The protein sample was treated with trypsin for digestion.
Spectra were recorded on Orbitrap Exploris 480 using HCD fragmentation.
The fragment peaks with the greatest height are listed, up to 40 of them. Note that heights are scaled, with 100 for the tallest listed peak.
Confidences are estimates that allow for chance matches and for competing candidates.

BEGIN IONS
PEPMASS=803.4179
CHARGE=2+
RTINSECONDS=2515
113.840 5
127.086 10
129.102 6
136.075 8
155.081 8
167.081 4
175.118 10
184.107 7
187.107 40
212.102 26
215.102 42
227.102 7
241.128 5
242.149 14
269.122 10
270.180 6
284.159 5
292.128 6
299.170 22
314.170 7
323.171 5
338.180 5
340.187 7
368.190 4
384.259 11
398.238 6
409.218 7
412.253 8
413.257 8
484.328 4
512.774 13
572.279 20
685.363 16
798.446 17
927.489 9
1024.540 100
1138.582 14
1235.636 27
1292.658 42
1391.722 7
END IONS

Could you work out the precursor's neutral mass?
Computed: 1604.821 Da. Method: (m/z − 1.00728) × 2.

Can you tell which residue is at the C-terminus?
Arginine (R).

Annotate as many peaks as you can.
{"y1 +R": 175.118, "y2 +Y": 338.180, "y3 +A": 409.218, "y4 +Y": 572.279, "y5 +I": 685.363, "y6 +L": 798.446, "y7 +E": 927.489, "y8 +P": 1024.540, "y8 2+": 512.774, "y9 +N": 1138.582, "y10 +P": 1235.636, "y11 +G": 1292.658, "y12 +V": 1391.722, "b2 +DV": 215.102, "b3 +V": 314.170, "a2": 187.107, "internal GP-CO": 127.086, "internal GP": 155.081, "internal PN-CO": 184.107, "internal PN": 212.102, "internal PE": 227.102, "internal GPN": 269.122, "internal PEL": 340.187, "internal VGPN": 368.190, "immonium Y": 136.075}

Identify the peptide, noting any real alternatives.
* DVVGPNPELIYAYR | 99%

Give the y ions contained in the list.
y1, y2, y3, y4, y5, y6, y7, y8, y9, y10, y11 and y12.

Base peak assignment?
m/z: 1024.540 | Ion: y8 | Description: the last 8 residues (PELIYAYR), charge 1+

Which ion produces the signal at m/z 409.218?
m/z 409.218: y3, the last 3 residues (AYR), charge 1+.

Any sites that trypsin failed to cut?
No missed cleavages.